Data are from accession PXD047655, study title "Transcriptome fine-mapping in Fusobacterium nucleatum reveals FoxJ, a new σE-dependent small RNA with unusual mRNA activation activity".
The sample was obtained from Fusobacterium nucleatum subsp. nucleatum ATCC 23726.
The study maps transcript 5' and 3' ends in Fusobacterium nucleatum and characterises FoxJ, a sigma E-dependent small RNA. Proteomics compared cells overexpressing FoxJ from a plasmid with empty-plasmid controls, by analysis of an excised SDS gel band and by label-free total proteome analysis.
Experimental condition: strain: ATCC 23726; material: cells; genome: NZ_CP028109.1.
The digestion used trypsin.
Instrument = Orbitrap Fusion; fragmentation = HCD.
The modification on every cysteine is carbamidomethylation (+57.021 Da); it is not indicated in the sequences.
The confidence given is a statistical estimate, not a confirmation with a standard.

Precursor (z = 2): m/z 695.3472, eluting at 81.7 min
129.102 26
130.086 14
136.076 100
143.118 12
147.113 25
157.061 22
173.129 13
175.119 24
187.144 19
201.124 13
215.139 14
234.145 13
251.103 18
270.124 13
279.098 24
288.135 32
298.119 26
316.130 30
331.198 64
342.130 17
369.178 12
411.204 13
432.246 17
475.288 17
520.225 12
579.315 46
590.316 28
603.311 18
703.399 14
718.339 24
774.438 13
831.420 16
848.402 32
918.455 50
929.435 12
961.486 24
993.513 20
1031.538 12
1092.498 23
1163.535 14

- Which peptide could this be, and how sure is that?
  EWLLSEEATPSK
Posterior probability: 0.99

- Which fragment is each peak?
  {"147.113": "y1+", "234.145": "y2+", "331.198": "y3+", "432.246": "y4+", "848.402": "y8+", "961.486": "y9+", "316.130": "b2+", "129.102": "y1-H2O+", "130.086": "y1-NH3+", "298.119": "b2-H2O+", "411.204": "b3-H2O+", "288.135": "a2+"}

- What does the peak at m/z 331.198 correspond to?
  m/z 331.198, ion y3+, the last 3 residues (PSK), charge 1+.